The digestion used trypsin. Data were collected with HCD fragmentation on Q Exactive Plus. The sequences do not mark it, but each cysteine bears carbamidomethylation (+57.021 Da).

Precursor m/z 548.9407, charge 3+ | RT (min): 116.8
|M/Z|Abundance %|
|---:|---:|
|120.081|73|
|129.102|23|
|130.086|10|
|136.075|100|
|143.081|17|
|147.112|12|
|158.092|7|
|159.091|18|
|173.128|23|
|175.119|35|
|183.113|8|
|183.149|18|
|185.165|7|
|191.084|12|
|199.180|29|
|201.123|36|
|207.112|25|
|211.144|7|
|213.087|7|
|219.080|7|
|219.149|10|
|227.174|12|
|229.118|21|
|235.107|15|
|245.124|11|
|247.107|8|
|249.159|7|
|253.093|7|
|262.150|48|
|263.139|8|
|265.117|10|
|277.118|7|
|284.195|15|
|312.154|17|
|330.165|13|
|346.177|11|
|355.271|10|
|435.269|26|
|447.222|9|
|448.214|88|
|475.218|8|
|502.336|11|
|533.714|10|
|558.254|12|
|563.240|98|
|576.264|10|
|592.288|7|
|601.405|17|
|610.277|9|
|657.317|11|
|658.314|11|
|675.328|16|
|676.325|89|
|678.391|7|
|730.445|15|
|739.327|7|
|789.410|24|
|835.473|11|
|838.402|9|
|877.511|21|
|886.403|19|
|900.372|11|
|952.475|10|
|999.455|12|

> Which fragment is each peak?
{"imm. Y": 136.075, "y5": 563.240, "y6": 676.325, "y4": 448.214, "y2": 262.150, "a2": 201.123, "y1": 175.119, "LL-28 internal": 199.180, "y7": 789.410, "b2": 229.118, "b3-18": 312.154, "b6-18": 675.328, "b3": 330.165, "LL internal": 227.174, "y2-17": 245.124, "y6-18": 658.314, "y8": 952.475, "YT internal": 265.117, "b7-18": 838.402, "VY internal": 263.139, "YT-18 internal": 247.107, "y1-17": 158.092}

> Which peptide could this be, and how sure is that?
VETVYTYLLDGESR
Posterior probability: 99%
Other candidates: none

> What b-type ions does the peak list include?
b2 and b3.

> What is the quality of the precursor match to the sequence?
The error is -2.4 ppm relative to the theoretical m/z of 548.9420.